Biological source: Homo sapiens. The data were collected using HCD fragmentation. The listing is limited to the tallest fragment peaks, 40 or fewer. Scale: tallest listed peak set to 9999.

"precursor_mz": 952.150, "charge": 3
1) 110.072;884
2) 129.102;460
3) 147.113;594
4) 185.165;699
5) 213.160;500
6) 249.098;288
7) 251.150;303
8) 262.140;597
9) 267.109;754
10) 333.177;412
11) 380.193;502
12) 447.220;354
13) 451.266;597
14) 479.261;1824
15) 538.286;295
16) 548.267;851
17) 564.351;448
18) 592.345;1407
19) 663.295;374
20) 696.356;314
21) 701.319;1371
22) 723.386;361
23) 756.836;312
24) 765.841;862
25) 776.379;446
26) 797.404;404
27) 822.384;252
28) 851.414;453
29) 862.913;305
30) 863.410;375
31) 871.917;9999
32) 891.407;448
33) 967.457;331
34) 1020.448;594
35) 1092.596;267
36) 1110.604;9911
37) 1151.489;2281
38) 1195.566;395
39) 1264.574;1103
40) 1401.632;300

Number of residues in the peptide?
24 residues.

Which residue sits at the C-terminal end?
K (lysine).

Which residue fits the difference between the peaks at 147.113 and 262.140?
Peak-to-peak difference 115.027; matches aspartate (D), residue mass 115.027.

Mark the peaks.
871.92  y15²⁺
1151.49  y10
479.26  internal VIEH
701.32  y12²⁺
1264.57  y11
110.07  Imm-H
765.84  y13²⁺
548.27  y5
267.11  internal EH
185.17  internal VI-CO
262.14  y2
147.11  y1
1020.45  y9
380.19  internal IEH
213.16  internal VI
129.10  y1-H2O
891.41  y8
776.38  y7
333.18  y3
863.41  y15-NH3²⁺
663.30  y6
447.22  y4
756.84  y13-H2O²⁺
862.91  y15-H2O²⁺
251.15  internal HI
1401.63  y12
249.10  internal EH-H2O
822.38  y14²⁺

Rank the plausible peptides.
LKKENKNEKVIEHIMEDLDTNADK
How sure: 90%